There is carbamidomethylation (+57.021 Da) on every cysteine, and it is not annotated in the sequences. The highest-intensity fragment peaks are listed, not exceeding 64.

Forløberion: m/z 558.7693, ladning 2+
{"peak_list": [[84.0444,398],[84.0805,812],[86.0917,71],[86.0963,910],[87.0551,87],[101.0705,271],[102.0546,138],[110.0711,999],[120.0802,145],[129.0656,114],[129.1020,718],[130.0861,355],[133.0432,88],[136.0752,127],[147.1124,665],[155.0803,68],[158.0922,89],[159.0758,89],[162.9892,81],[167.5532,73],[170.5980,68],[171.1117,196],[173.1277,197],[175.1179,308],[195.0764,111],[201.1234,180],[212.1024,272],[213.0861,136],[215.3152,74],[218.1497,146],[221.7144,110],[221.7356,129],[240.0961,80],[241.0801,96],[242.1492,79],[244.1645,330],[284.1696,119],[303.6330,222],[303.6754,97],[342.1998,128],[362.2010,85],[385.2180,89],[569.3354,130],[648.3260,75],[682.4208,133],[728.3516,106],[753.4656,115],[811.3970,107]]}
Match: LGAM(+15.99)DIDTHK, confident, 99%
PTMs: oxidation on M4; Chemical formula: C46H77N13O17S; Calculated mass: 1115.5281 Da; Precursor error: -3.6 ppm; Matched intensity: 49%; Bonds covered: 6 of 9; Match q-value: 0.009; Protein match: WD repeat-containing protein 43 (WDR43, Q15061); Location: 442-451; Organism: Homo sapiens; Observed mass: 1115.524 Da; Order not fixed by the main ion series: L1-G2, D5-D7
Ion assignments: 147.11 -> y1 | 284.17 -> y2 | 385.22 -> y3 | 728.35 -> y6 | 171.11 -> b2 | 242.15 -> b3 | 129.10 -> y1-H2O | 130.09 -> y1-NH3 | 84.08 -> immonium K-NH3 | 86.10 -> immonium L/I | 110.07 -> immonium H

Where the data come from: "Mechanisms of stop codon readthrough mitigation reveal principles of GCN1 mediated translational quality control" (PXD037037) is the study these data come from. The study's record names Caenorhabditis elegans and Homo sapiens. The proteins had been digested by trypsin. Precursors were fragmented using HCD; instrument: Q Exactive HF.